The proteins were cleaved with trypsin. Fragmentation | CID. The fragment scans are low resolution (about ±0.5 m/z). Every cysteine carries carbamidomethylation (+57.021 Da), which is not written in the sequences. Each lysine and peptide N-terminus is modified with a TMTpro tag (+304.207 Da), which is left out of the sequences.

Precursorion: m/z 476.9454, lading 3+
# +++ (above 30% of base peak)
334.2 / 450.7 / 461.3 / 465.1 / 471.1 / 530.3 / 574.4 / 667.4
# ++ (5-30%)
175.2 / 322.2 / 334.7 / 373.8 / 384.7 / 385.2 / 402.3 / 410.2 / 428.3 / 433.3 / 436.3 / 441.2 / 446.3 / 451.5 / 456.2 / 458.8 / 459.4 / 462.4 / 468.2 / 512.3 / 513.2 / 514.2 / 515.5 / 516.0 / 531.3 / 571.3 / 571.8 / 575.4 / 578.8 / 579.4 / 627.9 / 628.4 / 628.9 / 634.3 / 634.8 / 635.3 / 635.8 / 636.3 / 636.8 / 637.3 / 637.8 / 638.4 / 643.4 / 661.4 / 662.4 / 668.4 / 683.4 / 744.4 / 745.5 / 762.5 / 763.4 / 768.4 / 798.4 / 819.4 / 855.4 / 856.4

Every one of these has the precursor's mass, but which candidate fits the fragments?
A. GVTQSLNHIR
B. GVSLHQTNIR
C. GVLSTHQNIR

The answer is C, GVLSTHQNIR. Tally of matched b and y ions: 4 for A, 11 for B and 17 for C.

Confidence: 0.99
Assigned peaks: 471.1 prec-H2O 3+; 450.7 b6 2+; 461.3 b2; 530.3 y4; 334.2 y5 2+ or a1; 667.4 y5; 574.4 b3; 762.5 b5; 402.3 y3; 462.4 b2 isotope; 428.3 y7 2+; 744.4 b5-H2O; 661.4 b4; 531.3 y4 isotope; 514.2 b7 2+; 855.4 y7; 643.4 b4-H2O; 384.7 y6 2+; 768.4 y6; 571.3 b8 2+; 668.4 y5 isotope; 627.9 b9 2+; 763.4 b5 isotope; 175.2 y1; 512.3 y4-H2O; 575.4 b3 isotope; 745.5 b5-H2O isotope; 662.4 b4 isotope; 433.3 a2; 856.4 y7 isotope